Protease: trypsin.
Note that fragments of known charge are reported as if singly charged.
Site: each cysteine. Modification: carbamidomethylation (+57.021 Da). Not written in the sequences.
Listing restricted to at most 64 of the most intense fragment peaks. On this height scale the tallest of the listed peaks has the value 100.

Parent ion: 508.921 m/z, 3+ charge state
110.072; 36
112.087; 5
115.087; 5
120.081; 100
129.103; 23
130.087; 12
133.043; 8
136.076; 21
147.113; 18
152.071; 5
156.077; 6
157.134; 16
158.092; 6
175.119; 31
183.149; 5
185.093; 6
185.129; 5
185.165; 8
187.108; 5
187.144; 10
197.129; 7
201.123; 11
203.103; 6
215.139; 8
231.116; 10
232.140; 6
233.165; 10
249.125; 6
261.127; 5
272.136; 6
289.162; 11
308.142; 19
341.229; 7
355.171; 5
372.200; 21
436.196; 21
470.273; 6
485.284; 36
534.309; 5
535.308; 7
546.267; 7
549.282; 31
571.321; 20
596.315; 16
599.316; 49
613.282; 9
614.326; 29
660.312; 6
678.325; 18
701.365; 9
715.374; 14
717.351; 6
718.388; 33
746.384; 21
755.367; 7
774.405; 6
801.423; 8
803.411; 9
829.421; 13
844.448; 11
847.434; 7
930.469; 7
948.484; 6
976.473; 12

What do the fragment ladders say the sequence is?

Charge 3+ and m/z 508.921 put the neutral mass of the precursor at 1523.741 Da.

From a start of water plus a proton (19.018), the y ions read from the C-terminal end:
y1 175.119: +156.101 = R
y2 289.162: +114.043 = N
y3 436.196: +147.034 = M(+15.99)
y4 549.282: +113.086 = L/I
y5 678.325: +129.043 = E
The last y ion falls 846.42 short of MH+, which corresponds to residues left unassigned

For the b series, read from the N-terminus and start from a proton (1.007):
b2 185.129: +184.122 = a gap consistent with A + L/I
b3 341.229: +156.100 = R
b4 470.273: +129.044 = E
b5 599.316: +129.043 = E
b6 746.384: +147.068 = F
b7 847.434: +101.050 = T
b8 976.473: +129.039 = E

These singly charged ions give only part of the sequence: [gap 184.122]REEFTELM(ox)NR. L is written for L/I.

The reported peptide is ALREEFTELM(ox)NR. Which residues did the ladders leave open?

Gap 184.122 -> AL (184.121)
Calculated mass 1523.740 Da; observed 1523.741 Da.

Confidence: 0.99
Ion assignments:
m/z 112.087: immonium R-NH3
m/z 120.081: immonium F
m/z 157.134: a2
m/z 158.092: y1-NH3
m/z 175.119: y1
m/z 185.129: b2
m/z 249.125: int FT
m/z 261.127: int LM(ox)
m/z 272.136: y2-NH3
m/z 289.162: y2
m/z 341.229: b3
m/z 372.200: y3-CH4SO
m/z 436.196: y3
m/z 470.273: b4
m/z 485.284: y4-CH4SO
m/z 549.282: y4
m/z 571.321: a5
m/z 599.316: b5
m/z 614.326: y5-CH4SO
m/z 660.312: y5-H2O
m/z 678.325: y5
m/z 715.374: y6-CH4SO
m/z 718.388: a6
m/z 746.384: b6
m/z 829.421: b7-H2O
m/z 847.434: b7
m/z 948.484: a8
m/z 976.473: b8